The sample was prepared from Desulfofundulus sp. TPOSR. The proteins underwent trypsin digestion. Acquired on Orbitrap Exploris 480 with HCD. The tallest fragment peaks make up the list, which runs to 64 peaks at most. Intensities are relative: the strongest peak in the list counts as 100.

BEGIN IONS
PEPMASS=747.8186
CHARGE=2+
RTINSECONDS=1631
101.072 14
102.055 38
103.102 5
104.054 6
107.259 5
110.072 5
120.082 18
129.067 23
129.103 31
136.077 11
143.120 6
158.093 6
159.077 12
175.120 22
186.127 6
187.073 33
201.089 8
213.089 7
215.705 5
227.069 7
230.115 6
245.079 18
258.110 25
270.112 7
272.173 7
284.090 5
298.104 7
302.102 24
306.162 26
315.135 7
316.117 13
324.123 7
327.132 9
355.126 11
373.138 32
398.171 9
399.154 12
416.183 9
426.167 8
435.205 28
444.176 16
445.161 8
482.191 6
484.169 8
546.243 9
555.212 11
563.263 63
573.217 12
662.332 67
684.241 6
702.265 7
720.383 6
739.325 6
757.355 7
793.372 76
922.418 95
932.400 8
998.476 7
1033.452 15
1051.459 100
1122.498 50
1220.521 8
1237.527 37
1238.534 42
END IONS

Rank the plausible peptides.
1. AGEDAEEMVQEMR | confident, 99%

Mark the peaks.
* 101.072 = a2+
* 102.055 = imm(E)
* 104.054 = imm(M)
* 129.067 = b2+
* 158.093 = y1-NH3+
* 159.077 = internal GE-CO
* 175.120 = y1+
* 187.073 = internal GE
* 201.089 = internal AE
* 227.069 = internal ED-H2O
* 230.115 = a3+
* 245.079 = internal ED
* 258.110 = b3+
* 284.090 = internal GED-H2O
* 298.104 = internal EDA-H2O
* 302.102 = internal GED
* 306.162 = y2+
* 316.117 = internal EDA
* 355.126 = b4-H2O+
* 373.138 = b4+
* 416.183 = a5+
* 426.167 = b5-H2O+
* 435.205 = y3+
* 444.176 = b5+
* 445.161 = internal EDAE
* 546.243 = y4-NH3+
* 555.212 = b6-H2O+
* 563.263 = y4+
* 573.217 = b6+
* 662.332 = y5+
* 702.265 = b7+
* 793.372 = y6+
* 922.418 = y7+
* 1033.452 = y8-H2O+
* 1051.459 = y8+
* 1122.498 = y9+
* 1237.527 = y10+
* 1238.534 = y10+ iso1

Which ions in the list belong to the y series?
y1, y2, y3, y4, y5, y6, y7, y8, y9 and y10.

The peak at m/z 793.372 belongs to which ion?
m/z 793.372 represents y6+, namely the last 6 residues (MVQEMR), charge 1+.